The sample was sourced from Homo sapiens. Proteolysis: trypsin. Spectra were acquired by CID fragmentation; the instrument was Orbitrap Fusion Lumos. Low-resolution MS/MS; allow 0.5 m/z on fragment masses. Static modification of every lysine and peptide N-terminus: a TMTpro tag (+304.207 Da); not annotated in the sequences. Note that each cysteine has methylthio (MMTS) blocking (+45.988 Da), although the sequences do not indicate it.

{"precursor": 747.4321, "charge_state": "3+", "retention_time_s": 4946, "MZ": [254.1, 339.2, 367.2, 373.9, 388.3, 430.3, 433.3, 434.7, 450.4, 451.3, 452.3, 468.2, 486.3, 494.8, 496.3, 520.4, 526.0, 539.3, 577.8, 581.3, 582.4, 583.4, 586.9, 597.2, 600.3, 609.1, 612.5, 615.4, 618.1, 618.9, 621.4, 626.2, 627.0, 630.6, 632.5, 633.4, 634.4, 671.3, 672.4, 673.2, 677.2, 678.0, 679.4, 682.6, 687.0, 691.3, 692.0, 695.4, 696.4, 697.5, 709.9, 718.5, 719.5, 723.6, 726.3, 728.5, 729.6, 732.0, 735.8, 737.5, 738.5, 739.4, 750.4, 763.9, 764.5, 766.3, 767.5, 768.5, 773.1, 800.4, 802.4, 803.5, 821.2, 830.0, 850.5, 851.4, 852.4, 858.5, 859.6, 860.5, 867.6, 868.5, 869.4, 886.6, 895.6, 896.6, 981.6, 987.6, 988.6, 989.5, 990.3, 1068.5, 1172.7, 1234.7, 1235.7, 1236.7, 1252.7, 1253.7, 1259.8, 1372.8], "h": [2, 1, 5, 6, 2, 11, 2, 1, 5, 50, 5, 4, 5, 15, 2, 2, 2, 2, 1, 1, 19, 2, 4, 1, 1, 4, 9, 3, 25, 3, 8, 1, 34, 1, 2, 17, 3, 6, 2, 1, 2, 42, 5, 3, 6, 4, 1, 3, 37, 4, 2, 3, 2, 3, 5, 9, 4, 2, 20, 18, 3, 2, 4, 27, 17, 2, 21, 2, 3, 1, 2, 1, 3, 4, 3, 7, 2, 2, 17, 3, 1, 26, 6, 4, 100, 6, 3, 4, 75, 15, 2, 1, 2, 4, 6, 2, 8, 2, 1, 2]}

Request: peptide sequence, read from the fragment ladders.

The precursor sits at m/z 747.4321 with charge 3+, so the neutral mass is 2239.274 Da.

y series | from C-terminus | start H2O + H+ (19.018):
y1 451.3: +432.3 = K(+304.21)
y2 582.4: +131.1 = M
y3 696.4: +114.0 = N
y4 767.5: +71.1 = A
y5 868.5: +101.0 = T
y6 981.6: +113.1 = L/I
y(n) 1252.7: +271.1 = a gap, perhaps D + R
Final y -> MH+: 987.6 = a stretch that the mass alone does not identify

b ions, from the N-terminus, starting at a proton (1.007):
b(n) 633.4: +632.4 = a stretch that the mass alone does not identify
b(n) 859.6: +226.2 = a gap, perhaps E + P, or L/I + L/I
b(n) 988.6: +129.0 = E
b(n) 1172.7: +184.1 = a gap, perhaps A + L/I, or P + S
b(n) 1259.8: +87.1 = S
b(n) 1372.8: +113.0 = L/I

Putting the steps together: (632.4 Da)(226.2 Da)E(184.1 Da)SLTANMK. This is not a full sequence. Read L as L or I.

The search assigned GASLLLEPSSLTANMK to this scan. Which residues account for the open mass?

[+304.2071]-GASL weighs 632.382, for the gap of 632.4.
LL weighs 226.168, for the gap of 226.2.
PS weighs 184.085, for the gap of 184.1.
Whole peptide: calculated 2239.274 Da, measured 2239.274.

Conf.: very high
Explained peaks:
430.3 → b(6)++
451.3 → y(1)
452.3 → y(1) isotope
494.8 → b(7)++
582.4 → y(2)
583.4 → y(2) isotope
586.9 → b(9)++
615.4 → b(4)-H2O
618.1 → y(9)-H2O++
621.4 → b(10)-H2O++
627.0 → y(9)++
633.4 → b(4)
634.4 → b(4) isotope
678.0 → b(11)-H2O++
679.4 → y(3)-NH3
687.0 → b(11)++
696.4 → y(3)
697.5 → y(3) isotope
718.5 → a(5)
728.5 → b(5)-H2O or b(12)-H2O++
737.5 → b(12)++
763.9 → b(13)-H2O++
767.5 → y(4)
768.5 → y(4) isotope
773.1 → b(13)++
830.0 → b(14)++
850.5 → y(5)-H2O
851.4 → y(5)-NH3
852.4 → y(5)-NH3 isotope
859.6 → b(6)
860.5 → b(6) isotope
868.5 → y(5)
869.4 → y(5) isotope
886.6 → b(15)-H2O++
895.6 → b(15)++
981.6 → y(6)
988.6 → b(7)
989.5 → b(7) isotope
1172.7 → b(9)
1234.7 → y(9)-H2O
1235.7 → y(9)-NH3
1236.7 → y(9)-NH3 isotope
1252.7 → y(9)
1253.7 → y(9) isotope
1259.8 → b(10)
1372.8 → b(11)